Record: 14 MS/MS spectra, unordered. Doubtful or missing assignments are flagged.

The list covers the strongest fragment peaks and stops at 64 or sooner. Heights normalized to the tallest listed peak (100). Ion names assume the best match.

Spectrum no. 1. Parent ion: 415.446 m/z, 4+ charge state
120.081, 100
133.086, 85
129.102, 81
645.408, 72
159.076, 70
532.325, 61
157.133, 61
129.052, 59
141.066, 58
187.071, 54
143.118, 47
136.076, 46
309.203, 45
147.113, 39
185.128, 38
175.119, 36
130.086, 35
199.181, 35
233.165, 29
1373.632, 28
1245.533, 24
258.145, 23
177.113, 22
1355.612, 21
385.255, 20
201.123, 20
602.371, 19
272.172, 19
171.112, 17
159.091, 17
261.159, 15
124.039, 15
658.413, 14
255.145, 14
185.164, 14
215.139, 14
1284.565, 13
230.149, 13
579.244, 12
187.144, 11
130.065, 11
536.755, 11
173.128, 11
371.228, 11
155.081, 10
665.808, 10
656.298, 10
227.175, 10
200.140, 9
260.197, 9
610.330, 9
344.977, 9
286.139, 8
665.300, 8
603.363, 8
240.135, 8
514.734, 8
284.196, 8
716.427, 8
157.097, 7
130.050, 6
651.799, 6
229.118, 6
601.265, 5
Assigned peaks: y1 +K (147.113), y9^2 (536.755), y11^2 +TE (651.799), y12 +A (1373.632), b2 +VG (157.097), b3 +E (286.139), y1-17 (130.086), y11-18 (1284.565), y12-18 (1355.612), a2 (129.102), a3 (258.145)
Putative peptide: VGEATETALTC[+57.0215]LVEK and a calcium ion in place of two protons (+37.947 Da), position not fixed by the fragments - 40%; alternatively other - 60%

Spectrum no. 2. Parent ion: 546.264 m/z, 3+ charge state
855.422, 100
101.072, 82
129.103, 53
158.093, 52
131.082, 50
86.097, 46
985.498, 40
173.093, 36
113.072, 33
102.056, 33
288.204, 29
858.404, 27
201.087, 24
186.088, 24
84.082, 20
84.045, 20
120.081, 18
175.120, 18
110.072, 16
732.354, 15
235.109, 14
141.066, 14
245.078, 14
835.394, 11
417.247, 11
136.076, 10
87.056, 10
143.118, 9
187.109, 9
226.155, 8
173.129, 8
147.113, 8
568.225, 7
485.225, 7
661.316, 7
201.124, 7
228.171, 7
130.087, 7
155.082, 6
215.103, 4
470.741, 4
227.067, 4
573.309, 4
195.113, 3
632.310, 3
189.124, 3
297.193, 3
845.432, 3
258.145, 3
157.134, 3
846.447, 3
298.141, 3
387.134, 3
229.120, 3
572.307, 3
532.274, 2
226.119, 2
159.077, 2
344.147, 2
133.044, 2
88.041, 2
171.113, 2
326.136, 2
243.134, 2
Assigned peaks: y1 +R (175.120), y2 +L (288.204), y3 +E (417.247), y4 +D (532.274), y5 +E (661.316), y6 +A (732.354), y7 +L (845.432), y10^2 +MRM (632.310), y1-17 (158.093), a1 (102.056), immonium E-18 (84.045), immonium L/I (86.097), immonium D (88.041)
Putative peptide: EELMRMLAEDELR picked at isotope +2 - 90%
Molecular formula: C67H115N19O24S2
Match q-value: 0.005

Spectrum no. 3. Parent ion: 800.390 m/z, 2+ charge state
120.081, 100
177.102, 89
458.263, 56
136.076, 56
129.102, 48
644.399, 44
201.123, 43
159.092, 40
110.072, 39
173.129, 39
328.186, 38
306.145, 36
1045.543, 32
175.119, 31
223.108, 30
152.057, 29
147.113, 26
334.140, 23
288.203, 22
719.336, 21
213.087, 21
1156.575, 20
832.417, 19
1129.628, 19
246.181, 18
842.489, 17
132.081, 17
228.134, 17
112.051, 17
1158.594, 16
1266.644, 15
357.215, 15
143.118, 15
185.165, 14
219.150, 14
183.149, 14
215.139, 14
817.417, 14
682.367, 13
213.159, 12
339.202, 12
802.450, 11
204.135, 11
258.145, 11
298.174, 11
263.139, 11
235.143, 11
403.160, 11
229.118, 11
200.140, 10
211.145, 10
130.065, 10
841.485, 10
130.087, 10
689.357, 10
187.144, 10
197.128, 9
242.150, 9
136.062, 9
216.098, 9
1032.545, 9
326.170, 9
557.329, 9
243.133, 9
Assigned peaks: y1 +K (147.113), y6 (644.399), y9 +C[+57.0215]LD (1032.545), y11 +SF (1266.644), b2 +[+57.0215]-FE (334.140), y1-18 (129.102), y1-17 (130.087), b3-18 (403.160), a1 (177.102), a2 (306.145), int PSL (298.174), int LDP (326.170), immonium F (120.081)
Putative peptide: [+57.0215]-FESFC[+57.0215]LDPSLVTK - 35%; alternatively other - 65%

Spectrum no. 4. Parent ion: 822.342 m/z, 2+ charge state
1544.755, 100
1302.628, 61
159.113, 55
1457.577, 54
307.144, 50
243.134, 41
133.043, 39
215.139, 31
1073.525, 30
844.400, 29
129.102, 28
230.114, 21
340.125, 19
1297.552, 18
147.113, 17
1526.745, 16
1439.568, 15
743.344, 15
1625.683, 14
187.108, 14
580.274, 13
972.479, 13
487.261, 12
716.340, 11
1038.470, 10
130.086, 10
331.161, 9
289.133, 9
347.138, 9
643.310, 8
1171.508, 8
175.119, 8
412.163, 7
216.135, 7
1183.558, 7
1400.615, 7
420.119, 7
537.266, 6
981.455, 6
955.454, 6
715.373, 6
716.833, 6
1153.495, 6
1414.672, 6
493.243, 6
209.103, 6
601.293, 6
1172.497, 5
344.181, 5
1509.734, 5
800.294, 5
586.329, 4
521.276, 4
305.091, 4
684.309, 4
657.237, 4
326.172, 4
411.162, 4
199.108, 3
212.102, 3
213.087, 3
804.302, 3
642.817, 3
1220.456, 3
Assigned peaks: y1 +K (147.113), y2 +C[+57.0215] (307.144), y4 +SV (493.243), y5 +S (580.274), y6 +Y (743.344), y7 +T (844.400), y8 +H (981.455), y9 +G (1038.470), y10 +D (1153.495), y12 +GS (1297.552), y13 +C[+57.0215] (1457.577), b2 +SV (187.108), b3 +C[+57.0215] (347.138), b8 (800.294), y1-18 (129.102), y1-17 (130.086), y2-18 (289.133), y13-18 (1439.568), b12-18 (1220.456), a2 (159.113), int C[+57.0215]GS (305.091), int DGHT (411.162), int C[+57.0215]GSD (420.119), immonium C(cam) (133.043)
Putative peptide: SVC[+57.0215]GSDGHTYSSVC[+57.0215]K - 99%
Molecular formula: C65H102N20O26S2
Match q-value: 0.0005
Organism: Mus musculus

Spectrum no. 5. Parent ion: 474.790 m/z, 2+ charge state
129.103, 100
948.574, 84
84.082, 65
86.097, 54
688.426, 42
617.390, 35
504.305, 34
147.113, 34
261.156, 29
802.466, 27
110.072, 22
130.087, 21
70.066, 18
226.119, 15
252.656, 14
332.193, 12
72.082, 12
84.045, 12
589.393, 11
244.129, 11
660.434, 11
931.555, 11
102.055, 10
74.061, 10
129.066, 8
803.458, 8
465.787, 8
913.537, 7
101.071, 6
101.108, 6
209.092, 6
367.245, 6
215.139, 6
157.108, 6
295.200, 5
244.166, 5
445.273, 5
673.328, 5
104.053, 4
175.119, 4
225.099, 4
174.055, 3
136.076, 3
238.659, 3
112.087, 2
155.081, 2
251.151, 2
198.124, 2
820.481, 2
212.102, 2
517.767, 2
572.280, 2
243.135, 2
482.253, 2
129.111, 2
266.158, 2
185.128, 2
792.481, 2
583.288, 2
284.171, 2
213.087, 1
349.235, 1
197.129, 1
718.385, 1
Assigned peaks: y1 +K (147.113), y2 +N (261.156), y3 +A (332.193), y4 +L (445.273), y7 +PLH (792.481), b3 +RPL (367.245), b4 +H (504.305), b4^2 (252.656), b5 +L (617.390), b6 +A (688.426), b7 +N (802.466), y1-18 (129.103), y1-17 (130.087), y2-17 (244.129), b3-18 (349.235), a5 (589.393), a6 (660.434), precursor-18^2 (465.787), precursor (948.574), int LA (185.128), int LH (251.151), immonium P (70.066), immonium K-17 (84.082), immonium L/I (86.097), immonium K (101.108), immonium H (110.072), immonium R-17 (112.087)
Putative peptide: RPLHLANK - 99%
Molecular formula: C42H73N15O10
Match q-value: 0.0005
Organism: Mus musculus

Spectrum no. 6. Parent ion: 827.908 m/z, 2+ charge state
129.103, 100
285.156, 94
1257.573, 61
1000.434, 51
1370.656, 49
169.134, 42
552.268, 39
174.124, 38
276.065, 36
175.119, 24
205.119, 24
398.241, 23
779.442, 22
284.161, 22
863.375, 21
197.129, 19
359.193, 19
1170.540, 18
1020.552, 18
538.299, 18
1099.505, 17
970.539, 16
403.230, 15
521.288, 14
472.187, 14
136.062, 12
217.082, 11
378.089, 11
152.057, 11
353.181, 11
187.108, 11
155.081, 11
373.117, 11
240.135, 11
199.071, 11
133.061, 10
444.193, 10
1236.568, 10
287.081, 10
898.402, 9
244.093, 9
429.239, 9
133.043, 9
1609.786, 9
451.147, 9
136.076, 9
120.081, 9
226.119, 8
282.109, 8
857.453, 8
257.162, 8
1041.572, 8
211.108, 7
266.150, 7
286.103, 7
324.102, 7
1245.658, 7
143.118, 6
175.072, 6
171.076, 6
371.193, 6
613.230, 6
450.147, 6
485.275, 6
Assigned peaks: y1 +R (175.119), y3 +ID (403.230), y7 (863.375), y8 +H (1000.434), y9 +V (1099.505), y10 +A (1170.540), y11 +S (1257.573), y12 +I (1370.656), b2 +[+57.0215]-VQ (285.156), b3 +I (398.241), b4 +S (485.275), b5-18 (538.299), a1 (129.103), a2 (257.162), int SE-18 (199.071), int SE (217.082)
Putative peptide: [+57.0215]-VQISAVHSEEDIDR - 70%; alternatively other - 30%

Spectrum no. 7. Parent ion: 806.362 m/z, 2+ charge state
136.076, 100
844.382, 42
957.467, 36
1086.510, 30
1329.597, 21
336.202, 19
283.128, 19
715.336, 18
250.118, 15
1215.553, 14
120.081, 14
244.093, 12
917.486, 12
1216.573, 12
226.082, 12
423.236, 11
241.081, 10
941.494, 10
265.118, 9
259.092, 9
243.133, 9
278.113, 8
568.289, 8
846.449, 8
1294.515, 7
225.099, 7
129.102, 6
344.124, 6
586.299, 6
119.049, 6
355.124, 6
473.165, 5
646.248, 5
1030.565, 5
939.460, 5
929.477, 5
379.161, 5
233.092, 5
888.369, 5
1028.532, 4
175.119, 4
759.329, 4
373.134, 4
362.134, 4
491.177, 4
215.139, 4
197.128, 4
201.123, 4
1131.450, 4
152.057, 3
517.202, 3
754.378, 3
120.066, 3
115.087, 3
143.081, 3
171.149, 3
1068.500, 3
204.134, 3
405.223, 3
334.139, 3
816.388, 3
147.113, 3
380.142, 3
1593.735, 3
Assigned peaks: y1 +T (120.066), y2 +Y (283.128), b3 +VVH (336.202), b4 +S (423.236), b5 +Y (586.299), b6 +E (715.336), b7 +E (844.382), b8 +L (957.467), b9 +E (1086.510), b10 +E (1215.553), b11 +N (1329.597), y2-18 (265.118), y3-18 (379.161), y3-17 (380.142), b4-18 (405.223), b5-18 (568.289), b8-18 (939.460), b9-18 (1068.500), a2 (171.149), a7 (816.388), a8 (929.477), int EL-28 (215.139), int HS (225.099), int EN-18 (226.082), int EE-18 (241.081), int EL (243.133), int EN (244.093), int NY-28 (250.118), int EE (259.092), int NY (278.113), int EEN-18 (355.124), int EEN (373.134), int HSYE (517.202), immonium Y (136.076)
Putative peptide: VVHSYEELEENYT - 99%
Molecular formula: C71H102N16O27
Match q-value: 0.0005

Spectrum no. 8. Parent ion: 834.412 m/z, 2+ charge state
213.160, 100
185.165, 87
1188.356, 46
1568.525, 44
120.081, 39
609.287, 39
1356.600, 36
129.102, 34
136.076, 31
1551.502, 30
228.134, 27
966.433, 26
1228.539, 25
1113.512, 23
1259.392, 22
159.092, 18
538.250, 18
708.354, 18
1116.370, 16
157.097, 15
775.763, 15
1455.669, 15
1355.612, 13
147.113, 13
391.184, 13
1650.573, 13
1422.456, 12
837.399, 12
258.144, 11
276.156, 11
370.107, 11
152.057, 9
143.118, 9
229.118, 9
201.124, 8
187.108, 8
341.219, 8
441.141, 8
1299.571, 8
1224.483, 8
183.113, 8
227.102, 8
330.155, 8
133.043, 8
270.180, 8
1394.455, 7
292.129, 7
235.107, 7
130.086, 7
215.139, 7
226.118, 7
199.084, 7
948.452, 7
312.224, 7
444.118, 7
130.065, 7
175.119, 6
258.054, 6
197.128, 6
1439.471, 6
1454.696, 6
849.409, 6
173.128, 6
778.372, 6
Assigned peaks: y1 +K (147.113), y2 +E (276.156), y3 +D (391.184), y4 +F (538.250), y5 +A (609.287), y6 +V (708.354), y7 +E (837.399), y8 +E (966.433), y9 +F (1113.512), y10 +N[+0.9840] (1228.539), y11 +A (1299.571), y12 +G (1356.600), y13 +V (1455.669), b2 +VL (213.160), b3 +V (312.224), y1-18 (129.102), y1-17 (130.086), y2-18 (258.144), a2 (185.165), int VG (157.097), int EV-28 (201.124), int VGA (228.134), int EV (229.118), int LVG (270.180), int LVGA (341.219), immonium F (120.081)
Putative peptide: VLVGAN[+0.9840]FEEVAFDEK - 99%
Molecular formula: C76H114N16O26
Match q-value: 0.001
Organism: Mus musculus

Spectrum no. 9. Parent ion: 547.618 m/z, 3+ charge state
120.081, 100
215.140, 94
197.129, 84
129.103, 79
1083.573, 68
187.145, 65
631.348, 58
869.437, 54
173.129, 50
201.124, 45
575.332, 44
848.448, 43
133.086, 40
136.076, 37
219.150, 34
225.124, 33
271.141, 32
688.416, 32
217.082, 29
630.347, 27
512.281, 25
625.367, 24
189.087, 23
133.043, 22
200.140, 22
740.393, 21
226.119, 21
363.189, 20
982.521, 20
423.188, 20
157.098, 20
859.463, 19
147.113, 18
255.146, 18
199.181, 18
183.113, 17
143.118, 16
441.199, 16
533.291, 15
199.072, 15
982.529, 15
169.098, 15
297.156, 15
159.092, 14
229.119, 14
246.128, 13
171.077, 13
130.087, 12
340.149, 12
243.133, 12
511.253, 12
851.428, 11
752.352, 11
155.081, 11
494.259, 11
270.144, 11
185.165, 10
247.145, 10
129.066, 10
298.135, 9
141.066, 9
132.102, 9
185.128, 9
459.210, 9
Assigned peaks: y2 +HV (255.146), y4 +KE (512.281), y5 +I (625.367), y6 +D (740.393), y7 +E (869.437), y8 +L (982.521), y9 +T (1083.573), b2 +EL (243.133), b4 +DT (459.210), y7-18 (851.428), y9-18^2 (533.291), b2-18 (225.124), b3-18 (340.149), b4-18 (441.199), a2 (215.140)
Putative peptide: ELDTVTLEDIKEHV - 99%
Molecular formula: C71H117N17O27
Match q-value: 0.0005
Organism: Mus musculus

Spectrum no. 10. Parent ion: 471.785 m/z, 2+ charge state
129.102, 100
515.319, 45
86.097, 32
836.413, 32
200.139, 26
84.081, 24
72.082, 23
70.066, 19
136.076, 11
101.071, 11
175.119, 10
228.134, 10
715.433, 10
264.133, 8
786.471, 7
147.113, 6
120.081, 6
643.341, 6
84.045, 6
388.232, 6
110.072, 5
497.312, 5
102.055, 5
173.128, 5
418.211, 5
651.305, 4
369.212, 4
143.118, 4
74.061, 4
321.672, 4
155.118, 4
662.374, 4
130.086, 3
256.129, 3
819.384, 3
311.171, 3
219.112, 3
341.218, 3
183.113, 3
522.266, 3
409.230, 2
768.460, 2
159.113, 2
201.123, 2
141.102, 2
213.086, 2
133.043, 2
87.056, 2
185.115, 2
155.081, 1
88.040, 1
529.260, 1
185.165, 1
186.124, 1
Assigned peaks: y1 +K (147.113), y5 (515.319), y7 +TV (715.433), y8 +A (786.471), b2 +[+57.0215]-VA (228.134), y1-17 (130.086), y4-17^2 (201.123), y5-18 (497.312), y8-18 (768.460), b3-18 (311.171), a1 (129.102), a2 (200.139), int PG (155.081), int PGT (256.129), int ATVP (369.212), immonium P (70.066), immonium V (72.082), immonium T (74.061), immonium K-17 (84.081), immonium L/I (86.097)
Putative peptide: [+57.0215]-VATVPGTLK - 90%
Molecular formula: C42H75N11O13
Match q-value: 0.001
Organism: Mus musculus

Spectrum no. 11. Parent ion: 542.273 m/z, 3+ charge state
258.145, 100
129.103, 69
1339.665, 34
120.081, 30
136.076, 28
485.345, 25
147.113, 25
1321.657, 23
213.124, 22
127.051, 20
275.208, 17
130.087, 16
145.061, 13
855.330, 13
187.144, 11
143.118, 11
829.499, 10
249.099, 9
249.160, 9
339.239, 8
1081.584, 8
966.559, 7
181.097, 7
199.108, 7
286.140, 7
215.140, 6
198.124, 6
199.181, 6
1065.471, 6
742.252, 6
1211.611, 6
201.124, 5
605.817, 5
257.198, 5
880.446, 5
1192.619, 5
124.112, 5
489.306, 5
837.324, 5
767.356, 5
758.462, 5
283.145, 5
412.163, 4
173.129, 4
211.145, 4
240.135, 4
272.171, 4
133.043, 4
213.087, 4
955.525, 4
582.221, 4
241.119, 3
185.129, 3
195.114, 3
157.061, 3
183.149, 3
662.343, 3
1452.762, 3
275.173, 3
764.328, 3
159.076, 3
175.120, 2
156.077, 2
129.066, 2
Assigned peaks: y1 +K (147.113), y2 +K (275.208), y4 +PI (485.345), y6 +C[+57.0215]I (758.462), y7 +A (829.499), y8 +H (966.559), y9 +D (1081.584), y10^2 +E (605.817), y11 +E (1339.665), y12 +L (1452.762), b2 +[+57.0215]-DL (286.140), y1-18 (129.103), y1-17 (130.087), y2-18 (257.198), y10-18 (1192.619), y11-18 (1321.657), a1 (145.061), a2 (258.145), int IP-28 (183.149), int IP (211.145), int PIK (339.239), immonium C(cam) (133.043)
Putative peptide: [+57.0215]-DLEEDHAC[+57.0215]IPIKK - 70%; alternatively D[+57.0215]LEEDHAC[+57.0215]IPIKK - 10%; alternatively other - 20%
The site of the modification is ambiguous.
Organism: Mus musculus

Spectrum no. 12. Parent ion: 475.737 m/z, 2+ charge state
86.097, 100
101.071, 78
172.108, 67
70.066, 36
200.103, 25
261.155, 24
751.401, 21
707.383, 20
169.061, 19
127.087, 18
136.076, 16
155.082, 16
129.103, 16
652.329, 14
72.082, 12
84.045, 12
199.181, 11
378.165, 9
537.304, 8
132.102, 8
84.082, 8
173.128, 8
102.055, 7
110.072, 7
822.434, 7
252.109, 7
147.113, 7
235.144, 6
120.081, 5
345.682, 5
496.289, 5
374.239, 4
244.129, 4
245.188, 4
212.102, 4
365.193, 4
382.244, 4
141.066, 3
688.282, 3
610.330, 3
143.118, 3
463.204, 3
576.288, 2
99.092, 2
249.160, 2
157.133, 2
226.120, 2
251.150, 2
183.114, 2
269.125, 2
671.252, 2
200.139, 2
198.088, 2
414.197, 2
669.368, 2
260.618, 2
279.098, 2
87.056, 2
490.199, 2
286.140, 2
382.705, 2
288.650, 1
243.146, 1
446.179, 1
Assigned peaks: y1 +L (132.102), y2 +L (245.188), y3 +H (382.244), y4 +N (496.289), y5 +N (610.330), y6 +P (707.383), y7^2 +G (382.705), y6-17^2 (345.682), b2-18 (169.061), b7-18 (688.282), a1 (102.055), int GGP (212.102), int GPN (269.125), int NHL (365.193), int PNNH (463.204), int PNNHL (576.288), immonium P (70.066), immonium E-18 (84.045), immonium L/I (86.097), immonium N (87.056), immonium H (110.072)
Putative peptide: EGGPNNHLL - 95%
Molecular formula: C40H63N13O14
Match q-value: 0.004
Organism: Mus musculus

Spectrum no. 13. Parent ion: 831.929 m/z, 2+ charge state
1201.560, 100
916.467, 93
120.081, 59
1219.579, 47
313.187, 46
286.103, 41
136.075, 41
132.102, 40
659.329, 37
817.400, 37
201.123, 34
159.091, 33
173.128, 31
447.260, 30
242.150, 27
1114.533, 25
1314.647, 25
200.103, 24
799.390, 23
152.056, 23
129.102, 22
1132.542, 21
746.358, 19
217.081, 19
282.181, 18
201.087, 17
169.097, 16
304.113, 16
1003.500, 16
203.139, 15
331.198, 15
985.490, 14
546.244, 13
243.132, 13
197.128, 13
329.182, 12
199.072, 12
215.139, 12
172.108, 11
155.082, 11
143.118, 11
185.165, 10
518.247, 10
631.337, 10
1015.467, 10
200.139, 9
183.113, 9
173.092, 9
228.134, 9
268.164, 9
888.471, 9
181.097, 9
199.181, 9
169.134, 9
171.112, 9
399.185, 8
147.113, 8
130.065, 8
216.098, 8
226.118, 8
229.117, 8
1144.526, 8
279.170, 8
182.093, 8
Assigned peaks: y1 +L (132.102), y2 +A (203.139), y3 +Q (331.198), b4 (546.244), b5 +L (659.329), b6 +S (746.358), b7 +A (817.400), b8 +V (916.467), b9 +S (1003.500), b10 +E (1132.542), b11 +S (1219.579), y3-18 (313.187), b7-18 (799.390), b9-18 (985.490), b10-18 (1114.533), b11-18 (1201.560), b12-18 (1314.647), a4 (518.247), a5 (631.337), a8 (888.471), int AV-28 (143.118), int AV (171.112), int QA-28 (172.108), int LS-28 (173.128), int LS-18 (183.113), int SE-18 (199.072), int QA (200.103), int LS (201.123), int SE (217.081), int IQ (242.150), int SES-18 (286.103), int SES (304.113), int SIQ (329.182), immonium F (120.081)
Putative peptide: FFNHLSAVSESIQAL - 99%
Molecular formula: C76H115N19O23
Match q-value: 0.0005
Organism: Mus musculus

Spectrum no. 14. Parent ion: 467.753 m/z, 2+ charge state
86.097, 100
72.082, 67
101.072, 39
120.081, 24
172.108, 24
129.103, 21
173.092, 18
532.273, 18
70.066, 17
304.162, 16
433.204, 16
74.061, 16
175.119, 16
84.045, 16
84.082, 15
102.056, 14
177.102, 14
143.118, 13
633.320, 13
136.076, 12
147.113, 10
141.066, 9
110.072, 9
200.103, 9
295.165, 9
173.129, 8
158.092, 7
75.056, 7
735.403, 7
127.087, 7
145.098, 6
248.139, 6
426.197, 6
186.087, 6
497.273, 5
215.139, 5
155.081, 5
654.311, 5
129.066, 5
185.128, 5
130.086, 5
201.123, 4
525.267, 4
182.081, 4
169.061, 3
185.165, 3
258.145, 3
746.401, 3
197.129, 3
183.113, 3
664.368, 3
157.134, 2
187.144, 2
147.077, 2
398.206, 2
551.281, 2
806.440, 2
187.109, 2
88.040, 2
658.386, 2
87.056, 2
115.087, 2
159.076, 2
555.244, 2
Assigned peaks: y1 +K (147.113), y4 +EQF (551.281), y5 +L (664.368), y6 +A (735.403), y7 +A (806.440), b1 +[+57.0215]-A (129.066), b2 +A (200.103), y1-18 (129.103), y1-17 (130.086), a1 (101.072), a2 (172.108), immonium E-18 (84.045), immonium K-17 (84.082), immonium L/I (86.097), immonium E (102.056), immonium F (120.081)
Putative peptide: [+57.0215]-AAALEQFK - 65%; alternatively other - 35%

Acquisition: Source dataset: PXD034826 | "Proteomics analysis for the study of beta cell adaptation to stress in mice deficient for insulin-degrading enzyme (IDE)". The sample analysed here came from Mus musculus. The enzyme used for digestion was trypsin. These spectra were measured on timsTOF. The software merged each recognised isotope cluster into one peak at charge 1.